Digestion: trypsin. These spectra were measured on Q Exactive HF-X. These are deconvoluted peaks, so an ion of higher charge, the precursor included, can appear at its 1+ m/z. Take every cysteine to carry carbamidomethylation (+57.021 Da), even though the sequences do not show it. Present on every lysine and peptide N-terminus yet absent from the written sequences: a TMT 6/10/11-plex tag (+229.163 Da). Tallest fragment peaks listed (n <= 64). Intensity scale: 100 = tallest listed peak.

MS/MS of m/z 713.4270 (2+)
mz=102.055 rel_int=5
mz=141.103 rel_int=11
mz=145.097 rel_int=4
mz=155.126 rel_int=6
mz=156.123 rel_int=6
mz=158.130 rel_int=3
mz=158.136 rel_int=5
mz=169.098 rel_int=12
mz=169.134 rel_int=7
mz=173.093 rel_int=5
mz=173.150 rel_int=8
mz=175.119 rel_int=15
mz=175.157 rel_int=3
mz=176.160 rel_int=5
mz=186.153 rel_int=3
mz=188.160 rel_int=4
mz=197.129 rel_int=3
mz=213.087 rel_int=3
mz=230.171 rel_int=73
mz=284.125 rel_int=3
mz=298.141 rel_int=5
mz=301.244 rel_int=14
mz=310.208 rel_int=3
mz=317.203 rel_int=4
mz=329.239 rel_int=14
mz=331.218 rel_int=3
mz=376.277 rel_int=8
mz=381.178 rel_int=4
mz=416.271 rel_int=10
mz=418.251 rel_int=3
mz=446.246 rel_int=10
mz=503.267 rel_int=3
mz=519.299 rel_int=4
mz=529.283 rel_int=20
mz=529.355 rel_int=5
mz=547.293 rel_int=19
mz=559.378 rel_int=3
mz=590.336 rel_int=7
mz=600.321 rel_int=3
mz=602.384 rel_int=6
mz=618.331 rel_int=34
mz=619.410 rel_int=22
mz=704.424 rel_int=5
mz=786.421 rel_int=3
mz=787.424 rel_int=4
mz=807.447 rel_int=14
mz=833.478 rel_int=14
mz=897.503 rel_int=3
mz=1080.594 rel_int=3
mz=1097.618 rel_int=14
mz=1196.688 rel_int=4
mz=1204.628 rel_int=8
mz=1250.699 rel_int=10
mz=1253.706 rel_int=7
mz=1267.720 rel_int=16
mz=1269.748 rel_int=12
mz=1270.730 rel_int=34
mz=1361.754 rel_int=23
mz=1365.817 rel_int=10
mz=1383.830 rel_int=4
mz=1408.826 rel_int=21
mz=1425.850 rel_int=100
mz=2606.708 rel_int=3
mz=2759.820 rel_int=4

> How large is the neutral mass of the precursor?
First m/z − 1.00728, then × 2: 1424.839 Da.

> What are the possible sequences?
VSIYDSKR
Conf.: good, 95%

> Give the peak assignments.
| m/z | ion |
|---|---|
| 175.12 | y1 |
| 230.17 | whole tag |
| 301.24 | a1 |
| 329.24 | b1 |
| 416.27 | b2 |
| 529.36 | b3 |
| 602.38 | y3-NH3 |
| 619.41 | y3 |
| 704.42 | precursor-H2O^2+ |
| 807.45 | b5 |
| 897.50 | y5 |
| 1080.59 | y7-NH3 |
| 1097.62 | y7 |
| 1425.85 | precursor |

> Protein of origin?
Double-stranded RNA-specific adenosine deaminase (ADAR, P55265), residues 1109 to 1116.